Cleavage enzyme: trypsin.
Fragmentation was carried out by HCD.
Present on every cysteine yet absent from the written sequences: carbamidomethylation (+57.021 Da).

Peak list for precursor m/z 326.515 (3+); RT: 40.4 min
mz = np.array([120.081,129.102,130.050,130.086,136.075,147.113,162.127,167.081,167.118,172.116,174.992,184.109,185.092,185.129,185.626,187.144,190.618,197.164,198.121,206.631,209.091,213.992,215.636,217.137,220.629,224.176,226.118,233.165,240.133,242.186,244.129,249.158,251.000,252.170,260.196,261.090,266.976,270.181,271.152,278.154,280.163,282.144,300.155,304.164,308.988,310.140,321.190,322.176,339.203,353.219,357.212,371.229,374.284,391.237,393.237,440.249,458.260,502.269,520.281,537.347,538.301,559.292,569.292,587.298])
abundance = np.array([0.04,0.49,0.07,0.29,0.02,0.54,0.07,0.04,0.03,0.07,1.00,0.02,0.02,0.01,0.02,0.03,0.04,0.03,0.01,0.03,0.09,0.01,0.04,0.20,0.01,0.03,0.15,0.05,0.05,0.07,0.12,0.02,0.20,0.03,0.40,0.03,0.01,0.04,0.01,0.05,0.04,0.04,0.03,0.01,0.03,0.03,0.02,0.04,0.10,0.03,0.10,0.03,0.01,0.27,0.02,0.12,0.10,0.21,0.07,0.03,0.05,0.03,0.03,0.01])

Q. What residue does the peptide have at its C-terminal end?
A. K (lysine).

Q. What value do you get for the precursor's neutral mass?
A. Neutral mass = 3 × (m/z − 1.00728) = 976.523 Da.

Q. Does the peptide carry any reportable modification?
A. Yes. Modification(s): deamidation on Q5.

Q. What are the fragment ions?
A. 147.113 = y1 +K; 260.196 = y2 +L; 391.237 = y3 +M; 520.281 = y4 +Q(+0.98); 244.129 = b2 +DK; 357.212 = b3 +L; 458.260 = b4 +T; 587.298 = b5 +Q(+0.98); 129.102 = y1-H2O; 130.086 = y1-NH3; 242.186 = y2-H2O; 502.269 = y4-H2O; 226.118 = b2-H2O; 339.203 = b3-H2O; 440.249 = b4-H2O; 220.629 = b4-H2O++; 569.292 = b5-H2O

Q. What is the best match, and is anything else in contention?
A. DKLTQ(+0.98)MLK
Certainty: 0.99